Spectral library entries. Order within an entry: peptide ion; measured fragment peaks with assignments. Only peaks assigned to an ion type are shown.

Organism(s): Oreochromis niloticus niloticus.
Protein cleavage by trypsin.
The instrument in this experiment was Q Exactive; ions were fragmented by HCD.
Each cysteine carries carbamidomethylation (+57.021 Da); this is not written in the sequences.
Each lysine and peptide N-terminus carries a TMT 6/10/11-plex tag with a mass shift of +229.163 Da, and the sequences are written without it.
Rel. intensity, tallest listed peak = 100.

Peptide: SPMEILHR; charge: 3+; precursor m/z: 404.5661
<pre>
m/z:102.056 rel_int:41 id:imm(E)
m/z:104.053 rel_int:15 id:imm(M)
m/z:110.072 rel_int:79 id:imm(H)
m/z:112.087 rel_int:5 id:imm(R-17)
m/z:156.593 rel_int:8 id:y2^2
m/z:157.109 rel_int:3 id:y1-18
m/z:158.093 rel_int:12 id:y1-17
m/z:175.119 rel_int:75 id:y1
m/z:213.135 rel_int:6 id:y3^2
m/z:223.156 rel_int:4 id:int(LH-28)
m/z:230.171 rel_int:48 id:whole tag
m/z:251.151 rel_int:13 id:int(LH)
m/z:289.208 rel_int:12 id:a1
m/z:294.168 rel_int:5 id:y2-18
m/z:295.152 rel_int:13 id:y2-17
m/z:312.178 rel_int:38 id:y2
m/z:317.203 rel_int:100 id:b1
m/z:325.194 rel_int:3 id:y5-18^2
m/z:386.260 rel_int:3 id:a2
m/z:408.235 rel_int:6 id:y3-17
m/z:414.256 rel_int:4 id:b2
m/z:425.263 rel_int:59 id:y3
m/z:517.302 rel_int:14 id:a3
m/z:538.347 rel_int:28 id:y4
m/z:545.297 rel_int:40 id:b3
m/z:646.346 rel_int:13 id:a4
m/z:649.380 rel_int:6 id:y5-18
m/z:667.391 rel_int:15 id:y5
m/z:674.340 rel_int:44 id:b4
m/z:787.425 rel_int:7 id:b5
m/z:798.424 rel_int:4 id:y6
</pre>
ID confidence: very high

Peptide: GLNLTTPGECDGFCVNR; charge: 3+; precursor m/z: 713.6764
<pre>
m/z:102.055 rel_int:6 id:imm(E)
m/z:112.087 rel_int:6 id:imm(R-17)
m/z:120.081 rel_int:18 id:imm(F)
m/z:133.043 rel_int:15 id:imm(C(cam))
m/z:155.081 rel_int:39 id:int(PG)
m/z:158.092 rel_int:7 id:y1-17
m/z:159.076 rel_int:3 id:int(GE-28)
m/z:175.119 rel_int:38 id:y1
m/z:187.071 rel_int:4 id:int(GE)
m/z:230.170 rel_int:72 id:whole tag
m/z:256.129 rel_int:9 id:int(TPG)
m/z:272.135 rel_int:10 id:y2-17
m/z:276.064 rel_int:4 id:int(CD)
m/z:284.124 rel_int:23 id:int(PGE)
m/z:287.191 rel_int:17 id:b1
m/z:289.162 rel_int:16 id:y2
m/z:333.086 rel_int:5 id:int(CDG)
m/z:365.128 rel_int:3 id:int(GFC)
m/z:371.204 rel_int:3 id:y3-17
m/z:372.280 rel_int:9 id:a2
m/z:388.230 rel_int:10 id:y3
m/z:400.275 rel_int:25 id:b2
m/z:444.155 rel_int:9 id:int(PGEC)
m/z:486.324 rel_int:9 id:a3
m/z:514.319 rel_int:100 id:b3
m/z:531.233 rel_int:3 id:y4-17
m/z:548.261 rel_int:17 id:y4
m/z:559.182 rel_int:11 id:int(PGECD)
m/z:599.408 rel_int:21 id:a4
m/z:627.403 rel_int:42 id:b4
m/z:646.759 rel_int:3 id:y11-18^2
m/z:655.766 rel_int:18 id:y11^2
m/z:695.329 rel_int:7 id:y5
m/z:700.456 rel_int:8 id:a5
m/z:710.440 rel_int:29 id:b5-18
m/z:728.450 rel_int:37 id:b5
m/z:752.351 rel_int:55 id:y6
m/z:801.503 rel_int:12 id:a6
m/z:811.487 rel_int:11 id:b6-18
m/z:829.498 rel_int:24 id:b6
m/z:867.377 rel_int:20 id:y7
m/z:1027.408 rel_int:23 id:y8
m/z:1156.448 rel_int:7 id:y9
m/z:1213.471 rel_int:27 id:y10
m/z:1293.507 rel_int:3 id:y11-17
m/z:1310.525 rel_int:31 id:y11
</pre>
ID confidence: very high

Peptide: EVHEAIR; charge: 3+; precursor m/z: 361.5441
<pre>
m/z:102.055 rel_int:6 id:imm(E)
m/z:110.072 rel_int:100 id:imm(H)
m/z:112.087 rel_int:1 id:imm(R-17)
m/z:157.134 rel_int:3 id:int(AI-28)
m/z:158.093 rel_int:5 id:y1-17
m/z:173.092 rel_int:1 id:int(EA-28)
m/z:175.119 rel_int:18 id:y1
m/z:185.129 rel_int:2 id:int(AI)
m/z:201.087 rel_int:3 id:int(EA)
m/z:230.171 rel_int:22 id:whole tag
m/z:237.135 rel_int:1 id:int(VH)
m/z:239.114 rel_int:2 id:int(HE-28)
m/z:267.109 rel_int:2 id:int(HE)
m/z:271.177 rel_int:4 id:y2-17
m/z:288.203 rel_int:2 id:y2
m/z:298.175 rel_int:5 id:b3^2
m/z:313.175 rel_int:6 id:y5^2
m/z:331.219 rel_int:8 id:a1
m/z:342.214 rel_int:1 id:y3-17
m/z:359.214 rel_int:29 id:b1
m/z:359.241 rel_int:10 id:y3
m/z:430.287 rel_int:7 id:a2
m/z:458.282 rel_int:20 id:b2
m/z:470.274 rel_int:4 id:y4-18
m/z:488.284 rel_int:18 id:y4
m/z:595.342 rel_int:2 id:b3
m/z:625.343 rel_int:2 id:y5
</pre>
ID confidence: very high

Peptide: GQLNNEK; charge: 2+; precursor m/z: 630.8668
<pre>
m/z:101.071 rel_int:3 id:imm(Q)
m/z:230.170 rel_int:100 id:whole tag
m/z:259.196 rel_int:6 id:a1
m/z:287.191 rel_int:12 id:b1
m/z:376.275 rel_int:31 id:y1
m/z:387.254 rel_int:7 id:a2
m/z:415.249 rel_int:17 id:b2
m/z:487.304 rel_int:2 id:y2-18
m/z:500.339 rel_int:6 id:a3
m/z:505.317 rel_int:8 id:y2
m/z:528.334 rel_int:8 id:b3
m/z:619.361 rel_int:5 id:y3
m/z:622.354 rel_int:11 id:p-17^2
m/z:642.374 rel_int:6 id:b4
m/z:716.371 rel_int:2 id:y4-17
m/z:733.406 rel_int:9 id:y4
m/z:756.419 rel_int:7 id:b5
m/z:846.482 rel_int:3 id:y5
m/z:885.461 rel_int:7 id:b6
</pre>
ID confidence: very high